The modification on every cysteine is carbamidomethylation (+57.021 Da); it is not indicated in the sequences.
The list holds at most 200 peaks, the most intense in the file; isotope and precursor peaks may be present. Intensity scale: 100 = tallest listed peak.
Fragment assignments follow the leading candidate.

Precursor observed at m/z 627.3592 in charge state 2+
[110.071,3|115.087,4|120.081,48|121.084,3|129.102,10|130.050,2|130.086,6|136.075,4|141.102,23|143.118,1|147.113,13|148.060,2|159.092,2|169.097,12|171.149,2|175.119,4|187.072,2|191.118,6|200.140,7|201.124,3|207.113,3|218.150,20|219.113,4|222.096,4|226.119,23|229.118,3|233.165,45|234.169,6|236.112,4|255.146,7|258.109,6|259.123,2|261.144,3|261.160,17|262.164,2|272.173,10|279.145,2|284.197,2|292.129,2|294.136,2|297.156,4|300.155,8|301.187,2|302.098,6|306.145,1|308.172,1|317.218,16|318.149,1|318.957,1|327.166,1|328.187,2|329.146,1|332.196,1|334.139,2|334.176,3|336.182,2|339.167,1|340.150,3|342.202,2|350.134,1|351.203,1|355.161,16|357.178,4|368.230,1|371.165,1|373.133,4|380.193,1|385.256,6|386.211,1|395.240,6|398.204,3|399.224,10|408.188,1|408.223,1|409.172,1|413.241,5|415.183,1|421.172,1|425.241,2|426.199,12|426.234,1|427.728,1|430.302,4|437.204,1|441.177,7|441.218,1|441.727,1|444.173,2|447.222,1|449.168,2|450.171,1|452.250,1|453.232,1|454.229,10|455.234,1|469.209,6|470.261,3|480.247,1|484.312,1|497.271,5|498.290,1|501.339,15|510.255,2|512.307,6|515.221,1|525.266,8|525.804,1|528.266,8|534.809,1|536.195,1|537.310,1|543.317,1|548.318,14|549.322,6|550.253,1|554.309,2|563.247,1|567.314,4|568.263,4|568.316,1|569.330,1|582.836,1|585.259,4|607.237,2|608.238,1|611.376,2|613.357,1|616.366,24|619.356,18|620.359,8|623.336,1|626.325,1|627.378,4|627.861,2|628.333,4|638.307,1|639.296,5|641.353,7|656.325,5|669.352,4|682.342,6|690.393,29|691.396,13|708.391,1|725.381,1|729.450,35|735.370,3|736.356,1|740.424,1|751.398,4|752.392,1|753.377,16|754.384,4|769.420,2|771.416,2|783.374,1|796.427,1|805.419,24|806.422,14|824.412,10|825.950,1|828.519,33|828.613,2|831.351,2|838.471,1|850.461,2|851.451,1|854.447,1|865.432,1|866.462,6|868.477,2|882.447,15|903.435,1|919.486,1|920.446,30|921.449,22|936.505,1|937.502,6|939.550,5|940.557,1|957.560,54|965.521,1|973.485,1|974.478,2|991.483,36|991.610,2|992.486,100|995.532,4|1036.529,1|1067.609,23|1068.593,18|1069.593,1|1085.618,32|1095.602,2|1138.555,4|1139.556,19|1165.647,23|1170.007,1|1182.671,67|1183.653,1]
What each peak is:
y1+ +K 147.113
y2+ +A 218.150
y3+ +V 317.218
y4+ +I 430.302
y5+ +A 501.339
y6+ +D 616.366
y7+ +I 729.450
y8+ +V 828.519
y9+ +E 957.560
y10+ +Q 1085.618
y10++ 543.317
y11+ +P 1182.671
b2+ +AP 169.097
b3+ +Q 297.156
b4+ +E 426.199
b5+ +V 525.266
b7+ +ID 753.377
b8+ +A 824.412
b9+ +I 937.502
y1-H2O+ 129.102
y1-NH3+ 130.086
y2-H2O+ 200.140
y2-NH3+ 201.124
y5-NH3+ 484.312
y9-H2O+ 939.550
y10-H2O+ 1067.609
y10-NH3+ 1068.593
y11-NH3+ 1165.647
y11-H2O++ 582.836
b3-H2O+ 279.145
b4-H2O+ 408.188
b4-NH3+ 409.172
b7-H2O+ 735.370
b7-NH3+ 736.356
b9-H2O+ 919.486
a2+ 141.102
a4+ 398.204
a5+ 497.271
a7+ 725.381
int(DA) 187.072
int(PQ) 226.119
int(EV) 229.118
int(QE) 258.109
int(AIV) 284.197
int(IDA) 300.155
int(VID) 328.187
int(QEV-H2O) 339.167
int(EVI) 342.202
int(PQE) 355.161
int(QEV) 357.178
int(VIDA) 399.224
int(IDAI) 413.241
int(PQEV) 454.229
int(QEVI) 470.261
int(PQEVI) 567.314
int(PQEVID) 682.342
int(PQEV) 13C 455.234
int(PQEVI) 13C 568.316
b7+ 13C 754.384
y9-H2O+ 13C 940.557
y10-NH3+ 13C 1069.593
Top hit: APQEVIDAIVAK (confidence 0.99)
PTMs: none; Formula: C56H96N14O18; Monoisotopic mass: 1252.7027 Da; Measured neutral mass: 1252.704 Da; Stretches of unproven order: none
Probable second peptide in the scan: LFADDAAYLPR (2+, m/z 626.32): y1+ 175.119, b2+ 261.160, y2+ 272.173, b3+ 332.196, y3+ 385.256, b4+ 447.222, y4+ 548.318, y5+ 619.356, y6+ 690.393, y7+ 805.419, y8+ 920.446, y9+ 991.483, y10+ 1138.555

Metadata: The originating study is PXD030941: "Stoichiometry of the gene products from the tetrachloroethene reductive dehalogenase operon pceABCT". Digested with trypsin. Mass spectrometer used: Orbitrap Exploris 480.